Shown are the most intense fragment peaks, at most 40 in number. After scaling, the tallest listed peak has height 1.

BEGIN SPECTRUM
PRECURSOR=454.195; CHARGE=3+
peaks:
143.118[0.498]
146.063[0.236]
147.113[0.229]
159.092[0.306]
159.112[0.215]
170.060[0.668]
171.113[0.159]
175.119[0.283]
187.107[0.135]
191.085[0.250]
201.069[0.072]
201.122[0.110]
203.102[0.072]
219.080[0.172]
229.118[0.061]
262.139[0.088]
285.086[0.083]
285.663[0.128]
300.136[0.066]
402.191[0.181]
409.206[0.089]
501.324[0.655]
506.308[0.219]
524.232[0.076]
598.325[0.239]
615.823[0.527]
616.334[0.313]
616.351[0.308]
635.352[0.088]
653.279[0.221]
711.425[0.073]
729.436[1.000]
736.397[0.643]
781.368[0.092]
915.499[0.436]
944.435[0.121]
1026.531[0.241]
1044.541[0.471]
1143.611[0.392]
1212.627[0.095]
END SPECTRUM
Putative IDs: {"WDDYKEDFDK": "probable, 90%"}
PTMs: none | Elemental formula: C62H81N13O22 | Share of listed intensity explained: 12% | Bonds covered: 7 of 9 | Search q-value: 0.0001 | Source protein: Cathepsin L-like (cpl-1, O45734) | Residues: 32-41 | Taxon: Caenorhabditis elegans | Order taken from the database: W1-D3
Peak annotations:
m/z 147.113: y1
m/z 262.139: y2
m/z 409.206: y3
m/z 524.232: y4
m/z 653.279: y5
m/z 781.368: y6
m/z 944.435: y7
m/z 159.092: immonium W

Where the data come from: The sample derives from Caenorhabditis elegans. Conditions of this sample: material: whole worm lysate, RNA bait pulldown; time: gravid adult; medium: NGM plates with E. coli HB101. Proteolytic enzyme: trypsin. The data come from Q Exactive. Where isotope peaks gave a fragment's charge, it was converted to its singly charged m/z.